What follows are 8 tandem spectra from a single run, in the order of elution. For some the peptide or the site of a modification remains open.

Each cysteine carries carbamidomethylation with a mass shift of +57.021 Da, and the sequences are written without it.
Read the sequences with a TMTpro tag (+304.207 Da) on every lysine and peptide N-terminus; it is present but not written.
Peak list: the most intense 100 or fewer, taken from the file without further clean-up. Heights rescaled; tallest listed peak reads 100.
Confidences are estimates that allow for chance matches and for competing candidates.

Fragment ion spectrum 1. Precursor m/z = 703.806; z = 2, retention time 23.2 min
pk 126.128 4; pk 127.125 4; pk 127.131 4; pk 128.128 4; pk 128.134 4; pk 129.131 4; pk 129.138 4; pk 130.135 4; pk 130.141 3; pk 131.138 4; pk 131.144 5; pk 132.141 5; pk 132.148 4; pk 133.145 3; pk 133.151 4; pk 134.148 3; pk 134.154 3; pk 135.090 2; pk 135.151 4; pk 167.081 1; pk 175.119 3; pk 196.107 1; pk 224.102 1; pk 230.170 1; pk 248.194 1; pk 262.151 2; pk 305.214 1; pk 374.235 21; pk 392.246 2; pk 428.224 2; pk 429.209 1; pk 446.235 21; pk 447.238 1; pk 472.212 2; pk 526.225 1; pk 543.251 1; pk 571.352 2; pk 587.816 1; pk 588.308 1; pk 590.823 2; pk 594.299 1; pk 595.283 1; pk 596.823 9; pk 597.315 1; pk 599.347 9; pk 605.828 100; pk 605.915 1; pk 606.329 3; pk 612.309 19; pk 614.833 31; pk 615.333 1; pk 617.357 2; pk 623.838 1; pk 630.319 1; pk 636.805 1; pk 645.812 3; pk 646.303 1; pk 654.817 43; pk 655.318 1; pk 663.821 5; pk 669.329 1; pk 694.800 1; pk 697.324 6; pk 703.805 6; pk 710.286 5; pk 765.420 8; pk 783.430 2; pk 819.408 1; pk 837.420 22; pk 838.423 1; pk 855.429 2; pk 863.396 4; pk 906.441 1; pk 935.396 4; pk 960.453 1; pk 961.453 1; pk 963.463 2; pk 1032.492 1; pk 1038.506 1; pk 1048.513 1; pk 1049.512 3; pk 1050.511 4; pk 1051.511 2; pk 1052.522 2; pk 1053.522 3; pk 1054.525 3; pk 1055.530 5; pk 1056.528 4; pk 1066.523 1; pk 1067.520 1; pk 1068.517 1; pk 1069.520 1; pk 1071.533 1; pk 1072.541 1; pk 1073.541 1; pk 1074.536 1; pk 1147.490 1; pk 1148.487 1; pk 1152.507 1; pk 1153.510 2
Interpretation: S(ph)PQPS(ph)PSSR
Assignment confidence: 90%
Competing matches: S(ph)PQPSPS(ph)SR, 5%
The doubt is over which residue is modified.
Elemental formula: C46[13C]7H90N14[15N]2O24P2; Calculated mass: 1405.5965 Da; Observed mass: 1405.597 Da
Explained peaks under the best match: {"175.119": "y1 +R", "262.151": "y2 +S", "446.235": "y4 +PS", "710.286": "y6 +PS(ph)", "935.396": "y8 +PQ", "472.212": "b1 +S(ph)", "697.324": "b3 +PQ", "428.224": "y4-H2O", "429.209": "y4-NH3", "612.309": "y6-H3PO4", "837.420": "y8-H3PO4", "599.347": "b3-H3PO4", "863.396": "b5-H3PO4", "960.453": "b6-H3PO4", "669.329": "a3", "654.817": "prec-H3PO4^2", "694.800": "prec-H2O^2", "703.805": "prec^2", "305.214": "intact tag", "126.128": "reporter ion", "127.125": "reporter ion", "127.131": "reporter ion", "128.128": "reporter ion", "128.134": "reporter ion", "129.131": "reporter ion", "129.138": "reporter ion", "130.135": "reporter ion", "130.141": "reporter ion", "131.138": "reporter ion", "131.144": "reporter ion", "132.141": "reporter ion", "132.148": "reporter ion", "133.145": "reporter ion", "133.151": "reporter ion", "134.148": "reporter ion", "134.154": "reporter ion", "135.151": "reporter ion", "447.238": "y4 M+1", "655.318": "prec-H3PO4^2 M+1", "838.423": "y8-H3PO4 M+1", "961.453": "b6-H3PO4 M+1"}

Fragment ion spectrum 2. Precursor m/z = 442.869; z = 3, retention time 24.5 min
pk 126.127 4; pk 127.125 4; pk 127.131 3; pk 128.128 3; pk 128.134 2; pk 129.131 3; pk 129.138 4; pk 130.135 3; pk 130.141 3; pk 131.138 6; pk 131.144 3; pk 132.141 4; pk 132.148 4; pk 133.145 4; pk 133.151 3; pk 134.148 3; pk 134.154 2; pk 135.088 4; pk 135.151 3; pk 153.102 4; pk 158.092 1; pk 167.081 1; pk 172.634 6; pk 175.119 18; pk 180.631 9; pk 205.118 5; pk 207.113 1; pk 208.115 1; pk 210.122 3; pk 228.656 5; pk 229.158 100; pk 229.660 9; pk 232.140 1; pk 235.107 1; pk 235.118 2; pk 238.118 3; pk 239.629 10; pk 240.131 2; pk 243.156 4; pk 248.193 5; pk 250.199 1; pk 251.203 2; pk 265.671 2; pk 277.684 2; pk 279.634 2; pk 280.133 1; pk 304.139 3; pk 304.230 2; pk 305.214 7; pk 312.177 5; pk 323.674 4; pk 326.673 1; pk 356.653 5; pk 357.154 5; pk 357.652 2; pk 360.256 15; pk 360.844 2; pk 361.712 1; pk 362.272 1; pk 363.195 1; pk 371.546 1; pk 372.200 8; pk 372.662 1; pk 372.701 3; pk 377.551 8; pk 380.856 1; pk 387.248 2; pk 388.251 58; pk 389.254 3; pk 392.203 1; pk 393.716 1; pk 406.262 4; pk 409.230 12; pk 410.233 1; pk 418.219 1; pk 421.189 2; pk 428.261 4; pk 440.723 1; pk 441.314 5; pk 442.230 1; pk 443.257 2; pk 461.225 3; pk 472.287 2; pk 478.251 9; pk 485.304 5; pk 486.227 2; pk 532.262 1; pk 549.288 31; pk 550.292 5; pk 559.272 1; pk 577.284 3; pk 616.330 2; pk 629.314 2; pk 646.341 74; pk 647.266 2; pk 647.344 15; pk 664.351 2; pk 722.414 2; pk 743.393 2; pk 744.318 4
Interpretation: T(ph)PPAS(ph)PHR
Assignment confidence: 99%
Elemental formula: C45[13C]7H86N14[15N]2O20P2; Calculated mass: 1325.5855 Da; Observed mass: 1325.585 Da
Explained peaks: {"175.119": "y1 +R", "312.177": "y2 +H", "409.230": "y3 +P", "205.118": "y3^2", "647.266": "y5 +AS(ph)", "744.318": "y6 +P", "372.662": "y6^2", "421.189": "y7^2 +P", "486.227": "b1 +T(ph)", "158.092": "y1-NH3", "392.203": "y3-NH3", "478.251": "y4-H3PO4", "239.629": "y4-H3PO4^2", "549.288": "y5-H3PO4", "646.341": "y6-H3PO4", "323.674": "y6-H3PO4^2", "743.393": "y7-H3PO4", "372.200": "y7-H3PO4^2", "485.304": "b2-H3PO4", "305.214": "intact tag", "126.127": "reporter ion", "127.125": "reporter ion", "127.131": "reporter ion", "128.128": "reporter ion", "128.134": "reporter ion", "129.131": "reporter ion", "129.138": "reporter ion", "130.135": "reporter ion", "130.141": "reporter ion", "131.138": "reporter ion", "131.144": "reporter ion", "132.141": "reporter ion", "132.148": "reporter ion", "133.145": "reporter ion", "133.151": "reporter ion", "134.148": "reporter ion", "134.154": "reporter ion", "135.151": "reporter ion", "240.131": "y4-H3PO4^2 M+1", "372.701": "y7-H3PO4^2 M+1", "410.233": "y3 M+1", "550.292": "y5-H3PO4 M+1", "647.344": "y6-H3PO4 M+1"}

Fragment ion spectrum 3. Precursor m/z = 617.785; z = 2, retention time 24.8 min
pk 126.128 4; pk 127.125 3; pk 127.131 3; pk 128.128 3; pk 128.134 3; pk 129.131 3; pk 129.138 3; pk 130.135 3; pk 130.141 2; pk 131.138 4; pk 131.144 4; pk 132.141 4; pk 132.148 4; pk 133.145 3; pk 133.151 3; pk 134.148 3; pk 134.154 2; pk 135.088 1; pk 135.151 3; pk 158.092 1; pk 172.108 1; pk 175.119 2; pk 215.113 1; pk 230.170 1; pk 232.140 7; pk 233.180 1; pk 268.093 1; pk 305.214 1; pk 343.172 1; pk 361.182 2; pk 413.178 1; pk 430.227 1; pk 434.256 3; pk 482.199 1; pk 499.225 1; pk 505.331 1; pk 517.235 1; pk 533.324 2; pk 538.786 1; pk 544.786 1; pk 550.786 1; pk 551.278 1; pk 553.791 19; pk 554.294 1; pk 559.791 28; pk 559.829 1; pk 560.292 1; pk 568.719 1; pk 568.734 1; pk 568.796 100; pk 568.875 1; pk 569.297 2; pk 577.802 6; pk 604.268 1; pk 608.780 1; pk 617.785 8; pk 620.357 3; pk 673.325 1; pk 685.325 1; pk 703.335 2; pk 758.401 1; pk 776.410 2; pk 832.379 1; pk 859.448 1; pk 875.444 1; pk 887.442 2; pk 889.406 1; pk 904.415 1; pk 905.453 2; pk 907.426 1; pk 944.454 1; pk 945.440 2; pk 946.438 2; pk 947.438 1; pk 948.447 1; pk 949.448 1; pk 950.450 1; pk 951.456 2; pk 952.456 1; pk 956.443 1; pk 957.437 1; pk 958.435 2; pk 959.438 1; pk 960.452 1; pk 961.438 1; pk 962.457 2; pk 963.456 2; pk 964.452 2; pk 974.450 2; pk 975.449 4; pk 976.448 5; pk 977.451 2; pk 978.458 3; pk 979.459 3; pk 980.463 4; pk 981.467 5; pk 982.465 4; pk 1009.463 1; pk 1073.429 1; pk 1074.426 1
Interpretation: EVSS(ph)SEGR
Assignment confidence: 55%
Competing matches: EVSSS(ph)EGR, 40%
The doubt is over which residue is modified.
Observed mass: 1233.555 Da
Explained peaks under the best match: {"175.119": "y1 +R", "232.140": "y2 +G", "361.182": "y3 +E", "434.256": "b1 +E", "533.324": "b2 +V", "620.357": "b3 +S", "158.092": "y1-NH3", "215.113": "y2-NH3", "343.172": "y3-H2O", "517.235": "y5-H3PO4", "604.268": "y6-H3PO4", "703.335": "y7-H3PO4", "776.410": "b5-H3PO4", "905.453": "b6-H3PO4", "505.331": "a2", "568.796": "prec-H3PO4^2", "608.780": "prec-H2O^2", "617.785": "prec^2", "305.214": "intact tag", "126.128": "reporter ion", "127.125": "reporter ion", "127.131": "reporter ion", "128.128": "reporter ion", "128.134": "reporter ion", "129.131": "reporter ion", "129.138": "reporter ion", "130.135": "reporter ion", "130.141": "reporter ion", "131.138": "reporter ion", "131.144": "reporter ion", "132.141": "reporter ion", "132.148": "reporter ion", "133.145": "reporter ion", "133.151": "reporter ion", "134.148": "reporter ion", "134.154": "reporter ion", "135.151": "reporter ion", "569.297": "prec-H3PO4^2 M+1"}

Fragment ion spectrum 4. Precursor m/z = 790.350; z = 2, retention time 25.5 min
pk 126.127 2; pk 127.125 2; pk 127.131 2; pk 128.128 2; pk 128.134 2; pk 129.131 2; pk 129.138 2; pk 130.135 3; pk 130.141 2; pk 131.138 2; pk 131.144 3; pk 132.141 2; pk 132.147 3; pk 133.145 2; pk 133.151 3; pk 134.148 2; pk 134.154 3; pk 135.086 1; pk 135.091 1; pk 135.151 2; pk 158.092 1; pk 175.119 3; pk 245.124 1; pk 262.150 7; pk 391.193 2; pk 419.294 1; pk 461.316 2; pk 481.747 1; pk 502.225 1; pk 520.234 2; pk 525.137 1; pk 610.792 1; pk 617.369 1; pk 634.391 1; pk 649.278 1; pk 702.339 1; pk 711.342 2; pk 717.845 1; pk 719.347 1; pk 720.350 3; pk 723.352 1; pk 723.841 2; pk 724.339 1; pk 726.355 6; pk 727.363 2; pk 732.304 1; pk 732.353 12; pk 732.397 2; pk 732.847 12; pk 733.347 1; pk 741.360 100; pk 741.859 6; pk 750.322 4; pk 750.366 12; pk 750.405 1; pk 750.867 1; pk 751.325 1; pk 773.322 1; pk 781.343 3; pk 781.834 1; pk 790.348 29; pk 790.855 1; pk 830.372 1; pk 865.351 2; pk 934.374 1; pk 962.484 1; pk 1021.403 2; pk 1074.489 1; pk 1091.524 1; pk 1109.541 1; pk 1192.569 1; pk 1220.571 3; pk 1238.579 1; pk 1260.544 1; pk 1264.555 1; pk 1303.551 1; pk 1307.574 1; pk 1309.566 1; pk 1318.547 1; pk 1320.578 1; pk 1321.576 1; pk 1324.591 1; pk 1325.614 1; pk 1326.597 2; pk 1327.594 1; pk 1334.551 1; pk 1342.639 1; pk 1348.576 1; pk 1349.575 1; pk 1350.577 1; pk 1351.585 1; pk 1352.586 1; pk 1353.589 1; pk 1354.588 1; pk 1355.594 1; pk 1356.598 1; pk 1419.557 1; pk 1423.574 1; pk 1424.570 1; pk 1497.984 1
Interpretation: RS(ph)SDTEEESR
Assignment confidence: 50%
Competing matches: RSS(ph)DTEEESR, 45%
The doubt is over which residue is modified.
Observed mass: 1578.685 Da
Explained peaks under the best match: {"175.119": "y1 +R", "262.150": "y2 +S", "391.193": "y3 +E", "520.234": "y4 +E", "649.278": "y5 +E", "750.322": "y6 +T", "865.351": "y7 +D", "461.316": "b1 +R", "830.372": "b4 +S(ph)SD", "1318.547": "b8", "158.092": "y1-NH3", "245.124": "y2-NH3", "502.225": "y4-H2O", "934.374": "y8-H2O", "1021.403": "y9-H3PO4", "617.369": "b3-H3PO4", "732.397": "b4-H3PO4", "962.484": "b6-H3PO4", "481.747": "b6-H3PO4^2", "1091.524": "b7-H3PO4", "1220.571": "b8-H3PO4", "610.792": "b8-H3PO4^2", "741.360": "prec-H3PO4^2", "781.343": "prec-H2O^2", "781.834": "prec-NH3^2", "790.348": "prec^2", "126.127": "reporter ion", "127.125": "reporter ion", "127.131": "reporter ion", "128.128": "reporter ion", "128.134": "reporter ion", "129.131": "reporter ion", "129.138": "reporter ion", "130.135": "reporter ion", "130.141": "reporter ion", "131.138": "reporter ion", "131.144": "reporter ion", "132.141": "reporter ion", "132.147": "reporter ion", "133.145": "reporter ion", "133.151": "reporter ion", "134.148": "reporter ion", "134.154": "reporter ion", "135.151": "reporter ion", "741.859": "prec-H3PO4^2 M+1", "790.855": "prec^2 M+1"}

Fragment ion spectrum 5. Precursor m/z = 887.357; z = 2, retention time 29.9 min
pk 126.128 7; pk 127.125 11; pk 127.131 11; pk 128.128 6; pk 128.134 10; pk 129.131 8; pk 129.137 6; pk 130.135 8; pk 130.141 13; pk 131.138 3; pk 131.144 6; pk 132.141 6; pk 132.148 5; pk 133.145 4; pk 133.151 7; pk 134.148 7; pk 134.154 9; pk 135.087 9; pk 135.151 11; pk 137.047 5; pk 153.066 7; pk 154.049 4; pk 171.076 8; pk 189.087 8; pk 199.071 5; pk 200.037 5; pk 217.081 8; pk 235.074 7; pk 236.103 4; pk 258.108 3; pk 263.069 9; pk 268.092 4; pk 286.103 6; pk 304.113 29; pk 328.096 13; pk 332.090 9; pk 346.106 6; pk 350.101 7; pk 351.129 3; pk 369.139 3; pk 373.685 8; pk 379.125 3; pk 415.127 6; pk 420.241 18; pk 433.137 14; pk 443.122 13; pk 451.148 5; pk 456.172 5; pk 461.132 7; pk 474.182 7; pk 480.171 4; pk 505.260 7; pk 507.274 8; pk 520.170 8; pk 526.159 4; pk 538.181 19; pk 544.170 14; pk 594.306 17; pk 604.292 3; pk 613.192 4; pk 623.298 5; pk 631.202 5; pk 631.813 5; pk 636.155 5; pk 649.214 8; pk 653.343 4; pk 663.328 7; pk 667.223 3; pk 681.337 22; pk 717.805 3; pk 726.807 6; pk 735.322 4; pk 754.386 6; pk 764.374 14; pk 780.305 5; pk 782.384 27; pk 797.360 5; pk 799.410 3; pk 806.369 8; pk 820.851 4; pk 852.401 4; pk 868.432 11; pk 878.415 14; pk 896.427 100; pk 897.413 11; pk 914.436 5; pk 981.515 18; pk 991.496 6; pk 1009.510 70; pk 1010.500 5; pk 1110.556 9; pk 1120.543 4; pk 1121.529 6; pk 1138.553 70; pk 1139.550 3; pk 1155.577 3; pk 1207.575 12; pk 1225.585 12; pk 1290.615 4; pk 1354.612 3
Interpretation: DSSSTNLES(ph)M(ox)DTS
Assignment confidence: 65%
Competing matches: DSSSTNLESM(ox)DT(ph)S, 25%
The doubt is over which residue is modified.
Observed mass: 1772.699 Da
Explained peaks under the best match: {"636.155": "y5", "420.241": "b1 +D", "507.274": "b2 +S", "594.306": "b3 +S", "681.337": "b4 +S", "782.384": "b5 +T", "896.427": "b6 +N", "1009.510": "b7 +L", "1138.553": "b8 +E", "189.087": "y2-H2O", "304.113": "y3-H2O", "451.148": "y4-H2O", "538.181": "y5-H3PO4", "667.223": "y6-H3PO4", "780.305": "y7-H3PO4", "663.328": "b4-H2O", "764.374": "b5-H2O", "878.415": "b6-H2O", "991.496": "b7-H2O", "1120.543": "b8-H2O", "1121.529": "b8-NH3", "1207.575": "b9-H3PO4", "1354.612": "b10-H3PO4", "653.343": "a4", "754.386": "a5", "868.432": "a6", "981.515": "a7", "1110.556": "a8", "199.071": "internal DT-H2O", "217.081": "internal DT", "235.074": "internal M(ox)D-CO", "263.069": "internal M(ox)D", "126.128": "reporter ion", "127.125": "reporter ion", "127.131": "reporter ion", "128.128": "reporter ion", "128.134": "reporter ion", "129.131": "reporter ion", "129.137": "reporter ion", "130.135": "reporter ion", "130.141": "reporter ion", "131.138": "reporter ion", "131.144": "reporter ion", "132.141": "reporter ion", "132.148": "reporter ion", "133.145": "reporter ion", "133.151": "reporter ion", "134.148": "reporter ion", "134.154": "reporter ion", "135.151": "reporter ion", "1139.550": "b8 M+1"}

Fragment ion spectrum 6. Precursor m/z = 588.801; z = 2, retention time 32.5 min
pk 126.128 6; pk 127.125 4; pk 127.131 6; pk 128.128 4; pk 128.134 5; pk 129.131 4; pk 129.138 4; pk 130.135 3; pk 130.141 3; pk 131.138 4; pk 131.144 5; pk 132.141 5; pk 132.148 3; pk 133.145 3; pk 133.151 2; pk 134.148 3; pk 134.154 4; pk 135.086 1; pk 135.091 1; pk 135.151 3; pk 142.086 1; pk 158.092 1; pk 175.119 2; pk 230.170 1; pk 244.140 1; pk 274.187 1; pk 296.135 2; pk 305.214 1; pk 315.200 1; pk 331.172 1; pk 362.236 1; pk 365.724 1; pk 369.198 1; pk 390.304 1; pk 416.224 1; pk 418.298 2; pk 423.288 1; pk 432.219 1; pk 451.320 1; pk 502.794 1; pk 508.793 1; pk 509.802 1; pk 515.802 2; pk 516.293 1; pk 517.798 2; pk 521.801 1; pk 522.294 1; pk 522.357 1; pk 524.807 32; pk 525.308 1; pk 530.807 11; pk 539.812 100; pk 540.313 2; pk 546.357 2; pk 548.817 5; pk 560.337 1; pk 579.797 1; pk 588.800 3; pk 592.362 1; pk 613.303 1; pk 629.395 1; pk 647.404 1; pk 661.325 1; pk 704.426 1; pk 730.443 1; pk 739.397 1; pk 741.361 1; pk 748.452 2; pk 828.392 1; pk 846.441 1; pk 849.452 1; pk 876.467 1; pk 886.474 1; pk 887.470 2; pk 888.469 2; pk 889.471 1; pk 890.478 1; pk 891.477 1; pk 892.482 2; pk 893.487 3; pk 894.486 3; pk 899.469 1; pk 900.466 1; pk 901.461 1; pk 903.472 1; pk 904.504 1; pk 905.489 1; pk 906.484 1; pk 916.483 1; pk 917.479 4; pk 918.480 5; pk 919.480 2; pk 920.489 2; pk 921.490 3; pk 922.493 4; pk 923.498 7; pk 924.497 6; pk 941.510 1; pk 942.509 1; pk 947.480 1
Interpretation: LQTTS(ph)SR
Assignment confidence: 45%
Competing matches: LQTTSS(ph)R, 45%
The doubt is over which residue is modified.
Observed mass: 1175.587 Da
Explained peaks under the best match: {"175.119": "y1 +R", "418.298": "b1 +L", "546.357": "b2 +Q", "647.404": "b3 +T", "748.452": "b4 +T", "158.092": "y1-NH3", "244.140": "y2-H2O", "331.172": "y3-H3PO4", "432.219": "y4-H3PO4", "661.325": "y6-H3PO4", "629.395": "b3-H2O", "730.443": "b4-H2O", "904.504": "b6-H3PO4", "390.304": "a1", "539.812": "prec-H3PO4^2", "579.797": "prec-H2O^2", "588.800": "prec^2", "305.214": "intact tag", "126.128": "reporter ion", "127.125": "reporter ion", "127.131": "reporter ion", "128.128": "reporter ion", "128.134": "reporter ion", "129.131": "reporter ion", "129.138": "reporter ion", "130.135": "reporter ion", "130.141": "reporter ion", "131.138": "reporter ion", "131.144": "reporter ion", "132.141": "reporter ion", "132.148": "reporter ion", "133.145": "reporter ion", "133.151": "reporter ion", "134.148": "reporter ion", "134.154": "reporter ion", "135.151": "reporter ion", "540.313": "prec-H3PO4^2 M+1"}

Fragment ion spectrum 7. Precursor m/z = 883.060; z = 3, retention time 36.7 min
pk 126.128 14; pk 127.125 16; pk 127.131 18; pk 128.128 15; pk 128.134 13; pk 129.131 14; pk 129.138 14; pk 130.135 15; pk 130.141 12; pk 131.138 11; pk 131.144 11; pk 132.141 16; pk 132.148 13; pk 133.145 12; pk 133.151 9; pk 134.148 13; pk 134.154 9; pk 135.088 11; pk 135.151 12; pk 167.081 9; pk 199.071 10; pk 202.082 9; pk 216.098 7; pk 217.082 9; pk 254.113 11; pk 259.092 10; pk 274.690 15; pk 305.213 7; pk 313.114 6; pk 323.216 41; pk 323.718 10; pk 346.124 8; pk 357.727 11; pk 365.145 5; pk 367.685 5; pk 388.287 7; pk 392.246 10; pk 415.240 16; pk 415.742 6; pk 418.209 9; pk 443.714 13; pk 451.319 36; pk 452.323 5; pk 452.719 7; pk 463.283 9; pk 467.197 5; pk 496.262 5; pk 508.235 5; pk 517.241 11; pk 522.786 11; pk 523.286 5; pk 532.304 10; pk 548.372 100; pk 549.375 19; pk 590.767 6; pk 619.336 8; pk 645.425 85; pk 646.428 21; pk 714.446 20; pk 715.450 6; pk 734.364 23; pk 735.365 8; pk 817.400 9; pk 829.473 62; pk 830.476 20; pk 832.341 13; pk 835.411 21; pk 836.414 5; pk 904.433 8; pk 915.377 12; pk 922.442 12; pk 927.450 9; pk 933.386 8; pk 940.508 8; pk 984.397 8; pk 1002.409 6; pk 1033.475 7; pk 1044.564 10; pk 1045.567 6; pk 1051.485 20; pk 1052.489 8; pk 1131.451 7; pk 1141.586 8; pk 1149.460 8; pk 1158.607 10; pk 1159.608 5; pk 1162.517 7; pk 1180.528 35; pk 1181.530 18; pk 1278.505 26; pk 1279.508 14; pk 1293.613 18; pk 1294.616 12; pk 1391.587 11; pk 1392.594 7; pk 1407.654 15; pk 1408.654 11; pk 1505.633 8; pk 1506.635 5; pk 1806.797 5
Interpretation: SAS(ph)SDTSEELNSQDS(ph)PPK
Assignment confidence: 70%
Competing matches: SASS(ph)DTSEELNSQDS(ph)PPK, 30%
The doubt is over which residue is modified.
Observed mass: 2646.158 Da
Explained peaks under the best match: {"451.319": "y1 +K", "548.372": "y2 +P", "274.690": "y2^2", "645.425": "y3 +P", "323.216": "y3^2", "927.450": "y5 +DS(ph)", "392.246": "b1 +S", "463.283": "b2 +A", "832.341": "b5 +S(ph)SD", "933.386": "b6 +T", "1149.460": "b8 +SE", "1278.505": "b9 +E", "1391.587": "b10 +L", "1505.633": "b11 +N", "714.446": "y4-H3PO4", "357.727": "y4-H3PO4^2", "829.473": "y5-H3PO4", "415.240": "y5-H3PO4^2", "1044.564": "y7-H3PO4", "522.786": "y7-H3PO4^2", "1158.607": "y8-H3PO4", "532.304": "b3-H3PO4", "619.336": "b4-H3PO4", "734.364": "b5-H3PO4", "835.411": "b6-H3PO4", "915.377": "b6-H2O", "922.442": "b7-H3PO4", "1002.409": "b7-H2O", "1051.485": "b8-H3PO4", "1131.451": "b8-H2O", "1180.528": "b9-H3PO4", "1293.613": "b10-H3PO4", "1407.654": "b11-H3PO4", "199.071": "internal DT-H2O", "202.082": "internal NS", "216.098": "internal SQ", "217.082": "internal DT", "259.092": "internal EE", "346.124": "internal SEE", "305.213": "intact tag", "126.128": "reporter ion", "127.125": "reporter ion", "127.131": "reporter ion", "128.128": "reporter ion", "128.134": "reporter ion", "129.131": "reporter ion", "129.138": "reporter ion", "130.135": "reporter ion", "130.141": "reporter ion", "131.138": "reporter ion", "131.144": "reporter ion", "132.141": "reporter ion", "132.148": "reporter ion", "133.145": "reporter ion", "133.151": "reporter ion", "134.148": "reporter ion", "134.154": "reporter ion", "135.151": "reporter ion", "323.718": "y3^2 M+1", "415.742": "y5-H3PO4^2 M+1", "452.323": "y1 M+1", "523.286": "y7-H3PO4^2 M+1", "549.375": "y2 M+1", "646.428": "y3 M+1", "715.450": "y4-H3PO4 M+1", "735.365": "b5-H3PO4 M+1", "830.476": "y5-H3PO4 M+1", "836.414": "b6-H3PO4 M+1", "1045.567": "y7-H3PO4 M+1", "1052.489": "b8-H3PO4 M+1", "1159.608": "y8-H3PO4 M+1", "1181.530": "b9-H3PO4 M+1", "1279.508": "b9 M+1", "1294.616": "b10-H3PO4 M+1", "1392.594": "b10 M+1", "1408.654": "b11-H3PO4 M+1", "1506.635": "b11 M+1"}

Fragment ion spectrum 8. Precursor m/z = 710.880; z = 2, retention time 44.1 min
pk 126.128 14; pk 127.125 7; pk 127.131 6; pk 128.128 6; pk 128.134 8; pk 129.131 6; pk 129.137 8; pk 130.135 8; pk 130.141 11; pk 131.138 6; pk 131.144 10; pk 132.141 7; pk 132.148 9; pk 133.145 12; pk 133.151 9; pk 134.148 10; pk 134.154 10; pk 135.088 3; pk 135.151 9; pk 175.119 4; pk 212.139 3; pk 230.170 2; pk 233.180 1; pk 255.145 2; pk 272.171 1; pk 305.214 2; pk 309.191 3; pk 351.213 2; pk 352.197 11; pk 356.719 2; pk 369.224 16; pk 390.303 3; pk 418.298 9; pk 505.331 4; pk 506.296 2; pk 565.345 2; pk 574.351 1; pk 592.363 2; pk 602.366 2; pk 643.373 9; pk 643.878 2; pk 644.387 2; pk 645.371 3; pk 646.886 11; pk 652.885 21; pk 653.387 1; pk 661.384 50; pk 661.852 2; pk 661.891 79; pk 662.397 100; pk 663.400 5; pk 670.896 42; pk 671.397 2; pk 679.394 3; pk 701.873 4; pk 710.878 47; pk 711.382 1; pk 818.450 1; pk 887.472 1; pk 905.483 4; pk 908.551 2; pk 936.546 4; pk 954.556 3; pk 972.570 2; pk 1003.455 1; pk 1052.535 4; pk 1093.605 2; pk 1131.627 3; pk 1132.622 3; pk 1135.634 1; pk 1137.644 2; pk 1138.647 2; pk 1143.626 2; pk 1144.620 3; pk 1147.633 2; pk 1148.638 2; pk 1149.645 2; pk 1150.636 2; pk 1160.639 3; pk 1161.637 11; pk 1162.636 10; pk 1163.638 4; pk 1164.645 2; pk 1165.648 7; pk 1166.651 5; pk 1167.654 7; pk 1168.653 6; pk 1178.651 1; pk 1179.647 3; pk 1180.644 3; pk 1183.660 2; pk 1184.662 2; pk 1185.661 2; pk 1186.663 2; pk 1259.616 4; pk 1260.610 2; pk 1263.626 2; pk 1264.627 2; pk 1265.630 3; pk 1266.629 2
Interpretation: LSSS(ph)PPVPPR
Assignment confidence: 98%
Elemental formula: C54[13C]7H103N14[15N]2O20P; Calculated mass: 1419.7448 Da; Observed mass: 1419.745 Da
Explained peaks: {"175.119": "y1 +R", "272.171": "y2 +P", "369.224": "y3 +P", "565.345": "y5 +PV", "662.397": "y6 +P", "1003.455": "y9 +SSS(ph)", "418.298": "b1 +L", "505.331": "b2 +S", "592.363": "b3 +S", "1052.535": "b7", "255.145": "y2-NH3", "351.213": "y3-H2O", "352.197": "y3-NH3", "645.371": "y6-NH3", "818.450": "y8-H3PO4", "905.483": "y9-H3PO4", "574.351": "b3-H2O", "661.384": "b4-H3PO4", "954.556": "b7-H3PO4", "390.303": "a1", "661.891": "prec-H3PO4^2", "701.873": "prec-H2O^2", "710.878": "prec^2", "305.214": "intact tag", "126.128": "reporter ion", "127.125": "reporter ion", "127.131": "reporter ion", "128.128": "reporter ion", "128.134": "reporter ion", "129.131": "reporter ion", "129.137": "reporter ion", "130.135": "reporter ion", "130.141": "reporter ion", "131.138": "reporter ion", "131.144": "reporter ion", "132.141": "reporter ion", "132.148": "reporter ion", "133.145": "reporter ion", "133.151": "reporter ion", "134.148": "reporter ion", "134.154": "reporter ion", "135.151": "reporter ion", "663.400": "y6 M+1", "711.382": "prec^2 M+1"}

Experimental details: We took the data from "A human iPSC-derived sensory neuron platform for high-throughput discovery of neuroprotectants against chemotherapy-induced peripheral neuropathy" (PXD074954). Source organism: Homo sapiens. Sample conditions: run type: fraction series; extract: Fe-NTA phosphopeptide enrichment; fraction: 18. Enzymatic digestion was performed using trypsin. Instrument: Orbitrap Ascend (fragmentation by HCD).